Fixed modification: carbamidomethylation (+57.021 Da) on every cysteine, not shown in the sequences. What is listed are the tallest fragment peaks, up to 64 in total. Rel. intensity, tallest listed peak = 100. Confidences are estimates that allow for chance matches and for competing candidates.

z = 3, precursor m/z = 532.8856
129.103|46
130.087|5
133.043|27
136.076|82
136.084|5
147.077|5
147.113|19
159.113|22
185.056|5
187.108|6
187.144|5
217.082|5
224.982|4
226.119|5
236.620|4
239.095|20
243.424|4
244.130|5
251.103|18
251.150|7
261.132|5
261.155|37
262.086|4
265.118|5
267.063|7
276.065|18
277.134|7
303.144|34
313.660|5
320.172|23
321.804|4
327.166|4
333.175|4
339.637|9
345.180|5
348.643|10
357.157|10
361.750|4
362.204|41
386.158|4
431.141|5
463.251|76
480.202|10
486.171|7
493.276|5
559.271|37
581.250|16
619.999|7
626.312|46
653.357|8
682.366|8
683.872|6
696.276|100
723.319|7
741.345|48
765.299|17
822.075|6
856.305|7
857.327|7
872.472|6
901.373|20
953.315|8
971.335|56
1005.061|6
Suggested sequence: YRCTDCDYTTNK
Probability: 0.99
Other candidates: -
Formula: C64H97N19O25S2
Theoretical neutral mass: 1595.6344 Da
Matched intensity: 73%
Protein's organism: Homo sapiens
Order taken from the database: Y1-R2
What each peak is:
y1-H2O	129.103
y1-NH3	130.087
Imm-C(cam)	133.043
Imm-Y	136.076
y1	147.113
internal TD	217.082
y2-NH3	244.130
y2	261.155
internal CT	262.086
internal YT	265.118
internal DC	276.065
b2-NH3	303.144
y5²⁺	313.660
b2	320.172
b5-H2O²⁺	339.637
y3-NH3	345.180
b5²⁺	348.643
y3	362.204
y4	463.251
b3	480.202
b7²⁺	486.171
b4	581.250
y5	626.312
b5	696.276
y6	741.345
b6	856.305
y7	901.373
b7-H2O	953.315
b7	971.335

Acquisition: The sample was sourced from Homo sapiens. Conditions of this sample: strain: U2OS; extract: His10-SUMO-2 conjugate purification (denaturing). Proteins were cut into peptides with trypsin. The fragments were produced by HCD.